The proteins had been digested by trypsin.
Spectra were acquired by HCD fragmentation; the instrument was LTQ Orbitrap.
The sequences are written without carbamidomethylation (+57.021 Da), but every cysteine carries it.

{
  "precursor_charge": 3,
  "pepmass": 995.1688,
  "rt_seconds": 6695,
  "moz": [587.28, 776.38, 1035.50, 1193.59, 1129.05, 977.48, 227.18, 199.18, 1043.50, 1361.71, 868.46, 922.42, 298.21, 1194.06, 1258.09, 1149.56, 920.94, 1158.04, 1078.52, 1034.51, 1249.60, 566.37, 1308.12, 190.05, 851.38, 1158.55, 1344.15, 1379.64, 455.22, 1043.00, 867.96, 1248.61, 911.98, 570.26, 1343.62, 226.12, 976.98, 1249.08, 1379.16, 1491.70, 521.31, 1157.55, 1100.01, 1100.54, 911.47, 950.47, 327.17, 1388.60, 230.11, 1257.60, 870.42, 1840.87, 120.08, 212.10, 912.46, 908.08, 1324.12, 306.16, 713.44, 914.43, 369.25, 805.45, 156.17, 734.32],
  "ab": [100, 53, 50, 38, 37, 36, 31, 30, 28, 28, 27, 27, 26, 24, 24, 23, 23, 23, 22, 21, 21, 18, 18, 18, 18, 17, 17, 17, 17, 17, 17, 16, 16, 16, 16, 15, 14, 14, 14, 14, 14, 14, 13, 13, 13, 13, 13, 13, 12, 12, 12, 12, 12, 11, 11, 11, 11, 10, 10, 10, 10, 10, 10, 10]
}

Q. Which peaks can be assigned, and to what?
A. 306.16 (y2), 776.38 (y6), 1035.50 (y8), 1149.56 (y9), 1248.61 (y10), 1491.70 (y12), 870.42 (y14(2+)), 1840.87 (y15), 920.94 (y15(2+)), 977.48 (y16(2+)), 1043.00 (y17(2+)), 1078.52 (y18(2+)), 1129.05 (y19(2+)), 1257.60 (y21(2+)), 1308.12 (y22(2+)), 1343.62 (y23(2+)), 1379.16 (y24(2+)), 227.18 (b2), 298.21 (b3), 369.25 (b4), 1249.08 (y21-NH3(2+)), 199.18 (a2), 212.10 (int. TQ-H2O), 230.11 (int. TQ), 120.08 (immonium F), 1043.50 (y17(2+) 13C)

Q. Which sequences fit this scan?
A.
1. LLAATQETAMLTTFNEVNMKPIMEMR, probability 0.90

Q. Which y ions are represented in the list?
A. y2, y6, y8, y9, y10, y12, y14, y15, y16, y17, y18, y19, y21, y22, y23 and y24.

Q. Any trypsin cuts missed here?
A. Missed cleavages: none.